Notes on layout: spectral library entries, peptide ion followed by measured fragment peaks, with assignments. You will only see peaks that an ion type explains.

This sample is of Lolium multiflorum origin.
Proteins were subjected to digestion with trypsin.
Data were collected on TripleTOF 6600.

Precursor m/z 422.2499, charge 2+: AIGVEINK
[
129.104=14 [y1-H2O]
157.137=14 [a2]
185.125=14 [b2]
244.133=14 [y2-NH3]
261.157=14 [y2]
286.141=100 [internal GVE]
374.233=14 [y3]
602.367=14 [y5]
659.365=100 [y6]
772.451=14 [y7]
]
Estimated probability: 0.99

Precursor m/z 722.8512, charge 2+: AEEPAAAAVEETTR
[
173.093=31 [a2]
175.121=16 [y1]
201.087=60 [b2]
240.135=31 [internal PAA]
330.126=16 [b3]
558.307=31 [y11 2+]
635.313=16 [y5]
734.379=31 [y6]
805.403=31 [y7]
876.447=100 [y8]
947.476=31 [y9]
1018.531=31 [y10]
1115.585=31 [y11]
1116.572=16 [y11 iso1]
]
Estimated probability: 0.99

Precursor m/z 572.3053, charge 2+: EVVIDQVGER
[
175.114=3 [y1]
201.125=97 [a2]
229.119=88 [b2]
328.189=20 [b3]
361.168=38 [y3]
460.238=20 [y4]
588.306=38 [y5]
686.326=20 [y6-NH3]
703.340=55 [y6]
704.333=20 [y6 iso1]
816.418=100 [y7]
915.482=72 [y8]
]
Estimated probability: 0.99

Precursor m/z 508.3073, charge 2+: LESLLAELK
[
215.137=52 [a2]
243.134=52 [b2]
260.200=28 [y2]
312.148=4 [b3-H2O]
330.162=28 [b3]
460.263=32 [y4]
573.357=28 [y5]
686.428=4 [y6]
773.475=100 [y7]
885.497=4 [y8-NH3]
902.519=4 [y8]
]
Estimated probability: 0.98

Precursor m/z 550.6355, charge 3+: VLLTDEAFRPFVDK
[
130.087=4 [y1-NH3]
147.108=8 [y1]
185.163=85 [a2]
213.160=34 [b2]
262.144=21 [y2]
330.162=2 [internal LTD]
361.208=2 [y3]
454.749=2 [y7 2+]
459.207=2 [internal LTDE]
508.284=2 [y4]
605.320=8 [y5]
612.315=8 [y10 2+]
662.829=43 [y11 2+]
710.347=4 [y12-H2O 2+]
719.372=100 [y12 2+]
775.916=34 [y13 2+]
908.483=8 [y7]
979.555=4 [y8]
1223.609=9 [y10]
1324.663=4 [y11]
]
Estimated probability: 0.99